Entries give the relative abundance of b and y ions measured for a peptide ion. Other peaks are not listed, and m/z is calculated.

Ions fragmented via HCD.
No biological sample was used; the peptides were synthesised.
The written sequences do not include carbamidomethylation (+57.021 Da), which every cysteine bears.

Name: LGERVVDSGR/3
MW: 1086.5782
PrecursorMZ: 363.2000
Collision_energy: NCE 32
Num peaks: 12
171.113 2 b2
175.119 16 y1
232.140 3 y2
319.172 60 y3
394.722 11 y7²⁺
434.199 19 y4
456.257 5 b4
459.244 8 y8²⁺
487.754 100 y9²⁺
533.268 14 y5
555.325 2 b5
632.336 13 y6

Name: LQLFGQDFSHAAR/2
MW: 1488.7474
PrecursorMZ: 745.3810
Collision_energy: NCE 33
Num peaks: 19
175.119 7 y1
242.150 100 b2
246.156 7 y2
317.193 8 y3
355.234 24 b3
454.252 8 y4
466.223 2 y8²⁺
494.733 9 y9²⁺
502.302 1 b4
541.284 10 y5
568.268 13 y10²⁺
624.810 13 y11²⁺
688.353 23 y6
688.839 3 y12²⁺
803.379 18 y7
931.438 10 y8
988.460 58 y9
1135.528 51 y10
1248.612 46 y11

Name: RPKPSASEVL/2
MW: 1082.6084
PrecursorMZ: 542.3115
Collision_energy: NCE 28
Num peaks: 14
132.102 8 y1
231.170 16 y2
254.161 15 b2
362.709 3 b7²⁺
382.256 5 b3
427.230 80 b8²⁺
476.764 100 b9²⁺
566.341 2 b5
637.378 9 b6
702.367 3 y7
724.410 6 b7
830.462 4 y8
853.453 52 b8
952.521 13 b9